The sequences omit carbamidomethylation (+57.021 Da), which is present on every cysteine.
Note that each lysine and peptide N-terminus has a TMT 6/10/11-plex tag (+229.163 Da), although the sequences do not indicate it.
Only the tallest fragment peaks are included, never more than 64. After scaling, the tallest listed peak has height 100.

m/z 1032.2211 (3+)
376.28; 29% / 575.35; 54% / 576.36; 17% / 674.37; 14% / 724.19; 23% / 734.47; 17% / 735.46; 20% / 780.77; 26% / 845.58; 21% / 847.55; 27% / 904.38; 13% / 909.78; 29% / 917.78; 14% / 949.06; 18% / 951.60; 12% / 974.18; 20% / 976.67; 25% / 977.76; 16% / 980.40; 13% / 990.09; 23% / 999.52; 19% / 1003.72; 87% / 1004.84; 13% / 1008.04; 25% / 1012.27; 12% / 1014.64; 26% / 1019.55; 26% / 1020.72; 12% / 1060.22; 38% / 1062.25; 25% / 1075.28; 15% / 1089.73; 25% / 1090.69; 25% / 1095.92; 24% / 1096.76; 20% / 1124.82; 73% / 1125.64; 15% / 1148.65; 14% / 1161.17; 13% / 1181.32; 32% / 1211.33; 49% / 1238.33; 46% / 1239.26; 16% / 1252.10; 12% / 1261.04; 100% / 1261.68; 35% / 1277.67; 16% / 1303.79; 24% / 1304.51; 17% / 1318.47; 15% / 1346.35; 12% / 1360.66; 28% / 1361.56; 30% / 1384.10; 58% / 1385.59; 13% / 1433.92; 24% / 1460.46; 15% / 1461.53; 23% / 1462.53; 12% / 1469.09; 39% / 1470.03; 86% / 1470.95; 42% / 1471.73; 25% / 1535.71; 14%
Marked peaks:
ion	m/z
y1 +K	376.28
y4 +NML	734.47
y5 +I	847.55
y6 +E	976.67
y7 +L	1089.73
y8++ +K	724.19
y9++ +I	780.77
y11++ +EE	909.78
y12++ +E	974.18
y16++	1211.33
y17++ +V	1261.04
y18++ +D	1318.47
y19++ +M	1384.10
b3 +VMD	575.35
b4 +V	674.37
b6 +TE	904.38
b7 +D	1019.55
b8 +E	1148.65
b9 +E	1277.67
b11 +EE	1535.71
b13++ +IK	1003.72
b14++ +L	1060.22
b15++ +E	1124.82
b16++ +I	1181.32
b17++ +N	1238.33
b18++ +M	1303.79
b3 iso1	576.36
y6 iso1	977.76
b7 iso1	1020.72
Possible sequences:
1. VMDVTEDEEEEIKLEINMLK, probability 99%
PTMs: only the fixed ones
Mass error: -0.6 ppm
Backbone bonds with an ion: 17 of 19
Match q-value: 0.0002
Source protein: Mitogen-activated protein kinase kinase kinase kinase 4 (MAP4K4, O95819)
Species: Homo sapiens
Measured neutral mass: 3093.641 Da

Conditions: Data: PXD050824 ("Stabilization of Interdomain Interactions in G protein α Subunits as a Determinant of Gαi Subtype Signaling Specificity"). Sample from Homo sapiens. Enzymatic digestion was performed using trypsin. Recorded with CID fragmentation (instrument: Orbitrap Fusion). Fragment tolerance: 0.5 m/z.